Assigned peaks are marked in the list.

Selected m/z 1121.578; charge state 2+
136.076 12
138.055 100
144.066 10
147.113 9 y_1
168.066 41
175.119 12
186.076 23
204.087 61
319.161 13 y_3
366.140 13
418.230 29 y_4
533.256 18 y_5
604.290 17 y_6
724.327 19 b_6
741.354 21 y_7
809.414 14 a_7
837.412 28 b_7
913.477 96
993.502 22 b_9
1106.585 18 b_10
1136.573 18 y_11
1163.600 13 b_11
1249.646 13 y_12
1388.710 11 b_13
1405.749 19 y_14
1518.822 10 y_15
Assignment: KAEEEHLGVLGPQLHADVGDK [99%]
Modifications: none | Calculated monoisotopic mass: 2241.1390 Da | Cleavages seen: 12 of 20 | Protein's organism: Equus caballus | Neutral mass: 2241.141 Da | Residues whose order the peaks leave open: K1-H6, G8-V9, P12-Q13, G19-D20

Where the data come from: Source species: Equus caballus. Sample details: material: synovial fluid; health: healthy; collection: post mortem, abattoir; extract: ProteoMiner low-abundance protein enrichment, on-bead tryptic digest. Cleavage enzyme: trypsin. Instrument = Q Exactive.